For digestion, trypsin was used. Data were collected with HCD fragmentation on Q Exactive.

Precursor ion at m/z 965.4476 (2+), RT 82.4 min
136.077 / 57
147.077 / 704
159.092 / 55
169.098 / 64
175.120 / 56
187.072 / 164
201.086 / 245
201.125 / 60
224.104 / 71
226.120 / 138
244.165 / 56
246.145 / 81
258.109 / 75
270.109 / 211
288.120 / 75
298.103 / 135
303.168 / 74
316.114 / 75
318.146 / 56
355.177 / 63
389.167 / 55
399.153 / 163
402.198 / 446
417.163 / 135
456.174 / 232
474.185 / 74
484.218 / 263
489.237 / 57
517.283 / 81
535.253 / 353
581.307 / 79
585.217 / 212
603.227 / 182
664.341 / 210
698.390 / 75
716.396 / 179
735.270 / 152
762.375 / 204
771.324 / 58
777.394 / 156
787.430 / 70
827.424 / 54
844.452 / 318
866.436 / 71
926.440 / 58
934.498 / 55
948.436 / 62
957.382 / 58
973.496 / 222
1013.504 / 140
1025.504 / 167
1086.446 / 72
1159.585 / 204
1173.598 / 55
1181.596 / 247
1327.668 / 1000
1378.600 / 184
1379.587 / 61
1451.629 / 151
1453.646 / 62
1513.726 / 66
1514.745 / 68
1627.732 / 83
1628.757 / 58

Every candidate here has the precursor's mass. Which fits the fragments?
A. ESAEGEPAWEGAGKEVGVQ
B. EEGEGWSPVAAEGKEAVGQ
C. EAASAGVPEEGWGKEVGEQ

The answer is ESAEGEPAWEGAGKEVGVQ, option A.

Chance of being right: 99%
Interpreted peaks:
147.077 → y1
159.092 → Imm-W
169.098 → internal-PA
187.072 → internal-EG
201.086 → internal-AE
246.145 → y2
258.109 → internal-AEG
270.109 → b3-H2O
288.120 → b3
298.103 → internal-EGE-H2O
303.168 → y3
316.114 → internal-EGE
355.177 → internal-PAW
389.167 → a4
399.153 → b4-H2O
417.163 → b4
456.174 → b5-H2O
474.185 → b5
484.218 → internal-EPAW
585.217 → b6-H2O
603.227 → b6
664.341 → y13^2+
698.390 → y7-H2O
716.396 → y7
771.324 → b8
787.430 → y8
827.424 → y9-NH3
844.452 → y9
973.496 → y10
1086.446 → b10
1159.585 → y11
1327.668 → y13
1513.726 → y15
1627.732 → b16